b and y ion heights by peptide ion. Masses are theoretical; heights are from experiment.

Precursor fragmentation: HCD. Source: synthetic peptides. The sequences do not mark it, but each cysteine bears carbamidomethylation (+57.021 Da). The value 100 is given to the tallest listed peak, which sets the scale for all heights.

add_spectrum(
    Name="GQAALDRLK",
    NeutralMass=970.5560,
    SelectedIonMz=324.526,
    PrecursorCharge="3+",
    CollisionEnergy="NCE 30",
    mz=[531.3250,644.4090,322.7081,358.2267,416.2980,715.4461,186.0873,147.1128,393.7452,208.6526,260.1969,257.1244,266.1661],
    intensity=[100,94,48,43,37,36,31,29,11,8,6,4,3],
    ann=["y4+","y5+","y5++","y6++","y3+","y6+","b2+","y1+","y7++","y3++","y2+","b3+","y4++"]
)

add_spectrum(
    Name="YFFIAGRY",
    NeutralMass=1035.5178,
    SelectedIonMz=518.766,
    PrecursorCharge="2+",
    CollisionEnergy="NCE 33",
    mz=[726.3933,466.2408,579.3250,311.1390,873.4617,182.0812,338.1823,395.2037,458.2074],
    intensity=[100,42,42,30,17,10,10,9,5],
    ann=["y6+","y4+","y5+","b2+","y7+","y1+","y2+","y3+","b3+"]
)

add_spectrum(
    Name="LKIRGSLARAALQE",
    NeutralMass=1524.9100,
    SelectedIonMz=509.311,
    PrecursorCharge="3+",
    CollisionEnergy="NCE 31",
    mz=[625.9064,689.9357,569.3644,148.0604,642.8727,706.9202,498.3273,242.1863,276.1190,533.8458,384.7581],
    intensity=[100,47,29,23,12,4,3,2,2,2,1],
    ann=["b12++","b13++","b11++","y1+","y12++","y13++","b9++","b2+","y2+","b10++","b7++"]
)

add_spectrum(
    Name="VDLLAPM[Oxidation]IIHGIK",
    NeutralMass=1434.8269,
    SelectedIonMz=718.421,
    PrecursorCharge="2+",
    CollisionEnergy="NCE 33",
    mz=[924.5335,328.1867,462.7704,995.5707,454.2773,215.1026,498.2890,441.2708,317.2183,1108.6547,147.1128,567.3613,512.3079,680.4454,414.2440,827.4808,554.8310,611.3730,260.1969,668.8865,1221.7388],
    intensity=[100,87,43,41,30,25,15,14,10,10,9,9,7,7,6,4,3,3,2,2,2],
    ann=["y8+","b3+","y8++","y9+","y4+","b2+","y9++","b4+","y3+","y10+","y1+","y5+","b5+","y6+","y7++","y7+","y10++","y11++","y2+","y12++","y11+"]
)

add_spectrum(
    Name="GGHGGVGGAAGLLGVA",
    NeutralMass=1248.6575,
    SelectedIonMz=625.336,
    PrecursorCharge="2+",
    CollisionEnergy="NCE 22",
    mz=[531.2780,580.8122,502.7672,446.2252,1061.5487,246.1448,359.2289,891.4431,189.1234,1004.5272,465.2205,721.3376,778.3591,389.6832,650.3005,529.3344,600.3715,472.3130],
    intensity=[100,74,30,21,16,14,14,14,13,13,4,4,4,3,3,2,2,1],
    ann=["b14++","b15++","b13++","b12++","b14+","y3+","y4+","b12+","y2+","b13+","b6+","b10+","b11+","b11++","b9+","y6+","y7+","y5+"]
)

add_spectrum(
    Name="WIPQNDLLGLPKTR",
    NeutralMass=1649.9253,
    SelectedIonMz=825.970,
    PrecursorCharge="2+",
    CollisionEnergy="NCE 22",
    mz=[676.3882,1351.7692,300.1707,501.3144,671.4199,784.5040,1150.6255],
    intensity=[100,9,4,4,2,1,1],
    ann=["y12++","y12+","b2+","y4+","y6+","y7+","b10+"]
)

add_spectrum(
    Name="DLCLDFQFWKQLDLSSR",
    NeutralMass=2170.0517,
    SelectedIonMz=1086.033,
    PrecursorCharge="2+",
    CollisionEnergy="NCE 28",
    mz=[462.2671,1028.5197,389.1489,777.9068,1132.6110,1279.6793,818.4366,946.5316,1039.4553,971.9777,690.3781,175.1190,577.2940,617.2599,1481.6882,764.3284,349.1830,1709.7992,502.2330],
    intensity=[100,84,80,78,73,58,56,56,47,42,36,18,18,18,18,15,13,13,9],
    ann=["y4+","y16++","b3+","y12++","y9+","y10+","y7+","y8+","b8+","y15++","y6+","y1+","y5+","b5+","b11+","b6+","y3+","b13+","b4+"]
)

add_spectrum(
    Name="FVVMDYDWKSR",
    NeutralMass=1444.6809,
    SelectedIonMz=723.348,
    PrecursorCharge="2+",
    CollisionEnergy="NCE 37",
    mz=[247.1441,576.3253,1100.4829,1199.5514,969.4424,854.4155,691.3522,175.1190,262.1510,346.2125,390.2459,550.7451,427.7114,485.2249,600.2793,1298.6198],
    intensity=[100,84,71,66,64,57,20,16,14,13,11,9,7,4,4,4],
    ann=["b2+","y4+","y8+","y9+","y7+","y6+","y5+","y1+","y2+","b3+","y3+","y8++","y6++","y7++","y9++","y10+"]
)

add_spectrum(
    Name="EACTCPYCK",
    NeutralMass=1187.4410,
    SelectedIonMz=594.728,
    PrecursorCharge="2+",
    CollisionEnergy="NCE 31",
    mz=[567.2595,828.3379,727.2902,307.1435,988.3685,147.1128,470.2068,201.0870,361.1176,494.6879,1059.4056],
    intensity=[100,48,45,43,20,17,10,8,7,7,3],
    ann=["y4+","y6+","y5+","y2+","y7+","y1+","y3+","b2+","b3+","y7++","y8+"]
)

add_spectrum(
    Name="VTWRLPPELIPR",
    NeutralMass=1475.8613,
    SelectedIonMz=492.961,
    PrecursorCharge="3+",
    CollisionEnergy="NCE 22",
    mz=[638.8799,689.4037,411.2476,724.4352,377.2239,656.3879,498.3398,201.1234,627.3824,272.1717,385.2558,490.2716,328.6976,979.5359,425.7503,545.8402,546.8137,362.7213,543.3038,821.4880,1092.6200,249.6736,467.7896,753.4406],
    intensity=[100,45,30,29,25,25,18,17,10,9,9,9,7,6,5,5,5,3,3,3,3,1,1,1],
    ann=["y10++","y11++","y7++","y6+","b6++","b5+","y4+","b2+","y5+","y2+","y3+","b8++","b5++","b8+","b7++","y9++","b9++","y6++","b4+","y7+","b9+","y4++","y8++","b6+"]
)

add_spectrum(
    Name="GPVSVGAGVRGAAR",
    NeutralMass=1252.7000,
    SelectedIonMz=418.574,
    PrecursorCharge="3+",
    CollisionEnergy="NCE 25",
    mz=[500.7859,550.3202,407.7357,155.0815,457.2700,254.1499,175.1190,341.1819,379.2250],
    intensity=[100,45,24,20,17,4,2,2,1],
    ann=["y11++","y12++","y9++","b2+","y10++","b3+","y1+","b4+","y8++"]
)

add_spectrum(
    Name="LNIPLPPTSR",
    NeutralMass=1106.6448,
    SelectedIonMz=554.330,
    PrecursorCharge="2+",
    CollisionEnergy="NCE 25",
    mz=[767.4410,228.1343,341.2183,384.2242,557.3042,440.7662,279.1557,670.3882,880.5251,438.2711,551.3552],
    intensity=[100,74,20,20,20,11,8,4,4,2,2],
    ann=["y7+","b2+","b3+","y7++","y5+","y8++","y5++","y6+","y8+","b4+","b5+"]
)

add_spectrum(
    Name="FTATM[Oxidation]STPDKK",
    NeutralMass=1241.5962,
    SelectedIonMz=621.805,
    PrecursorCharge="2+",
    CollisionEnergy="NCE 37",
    mz=[487.2875,275.2078,675.3672,249.1234,994.4874,147.1128,923.4503,822.4026,588.3351,462.2288,497.7473,548.2712,390.2347,411.7049,1095.5350,320.1605,568.2436],
    intensity=[100,78,44,40,32,29,28,24,21,19,10,8,7,7,7,4,3],
    ann=["y4+","y2+","y6+","b2+","y9+","y1+","y8+","y7+","y5+","y8++","y9++","y10++","y3+","y7++","y10+","b3+","b5+"]
)

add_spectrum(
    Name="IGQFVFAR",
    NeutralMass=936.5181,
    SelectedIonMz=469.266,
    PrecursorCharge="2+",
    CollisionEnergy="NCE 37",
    mz=[824.4413,639.3613,492.2929,393.2245,175.1190,246.1561,171.1128,299.1714,767.4199,446.2398,246.6501],
    intensity=[100,82,58,54,44,20,16,16,15,2,1],
    ann=["y7+","y5+","y4+","y3+","y1+","y2+","b2+","b3+","y6+","b4+","y4++"]
)